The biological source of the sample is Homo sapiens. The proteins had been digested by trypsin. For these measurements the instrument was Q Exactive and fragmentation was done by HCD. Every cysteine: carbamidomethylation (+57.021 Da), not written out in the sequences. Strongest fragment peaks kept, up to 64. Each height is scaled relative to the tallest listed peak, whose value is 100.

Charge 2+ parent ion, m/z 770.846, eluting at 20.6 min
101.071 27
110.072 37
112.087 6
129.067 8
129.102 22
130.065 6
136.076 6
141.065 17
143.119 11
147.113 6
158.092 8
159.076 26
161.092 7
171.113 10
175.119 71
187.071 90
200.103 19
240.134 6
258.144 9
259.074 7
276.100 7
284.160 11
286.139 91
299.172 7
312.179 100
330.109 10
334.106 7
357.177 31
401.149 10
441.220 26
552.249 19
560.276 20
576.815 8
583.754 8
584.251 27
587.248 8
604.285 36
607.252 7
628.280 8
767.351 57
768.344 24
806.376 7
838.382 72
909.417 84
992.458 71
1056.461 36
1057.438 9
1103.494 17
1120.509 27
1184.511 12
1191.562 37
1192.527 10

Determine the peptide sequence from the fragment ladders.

The precursor at m/z 770.846, charge 2+, has a neutral mass of 1539.677 Da.

y series, reading in from the C-terminus, initial value water plus a proton (19.018):
y1 175.119: +156.101 = R
y2 312.179: +137.060 = H
y3 441.220: +129.041 = E
y4 604.285: +163.065 = Y
y5 767.351: +163.066 = Y
y6 838.382: +71.031 = A
y7 909.417: +71.035 = A
y8 1056.461: +147.044 = M(+15.99)
y9 1184.511: +128.050 = Q
Mass difference, last y ion to MH+: 356.17 = a stretch of undetermined residues

For the b series, read from the N-terminus and start from a proton (1.007):
b? 187.071: +186.064 = a gap that could be W, or A + D, or E + G
b? 286.139: +99.068 = V
b? 357.177: +71.038 = A

Reading, N- to C-terminus: <186.064>VAQM[Oxidation]AAYYEHR (unresolved stretches are given as masses).

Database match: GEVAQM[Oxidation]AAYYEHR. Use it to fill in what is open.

186.064: GE, 186.064 by calculation
Whole peptide: calculated 1539.678 Da, measured 1539.677.

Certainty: secure
Fragment annotation: immonium Q at 101.071, immonium H at 110.072, immonium R-NH3 at 112.087, immonium Y at 136.076, VA-CO internal at 143.119, y1-NH3 at 158.092, a2 at 159.076, VA internal at 171.113, y1 at 175.119, b2 at 187.071, AQ internal at 200.103, a3 at 258.144, QM[Oxidation] internal at 276.100, b3 at 286.139, VAQ internal at 299.172, y2 at 312.179, b4 at 357.177, y3 at 441.220, y9-H2O++ at 583.754, y9-NH3++ at 584.251, y4 at 604.285, y10++ at 628.280, y5 at 767.351, y6 at 838.382, y7 at 909.417, y8-CH4SO at 992.458, y8 at 1056.461, y9-CH4SO at 1120.509, y9 at 1184.511, y10-CH4SO at 1191.562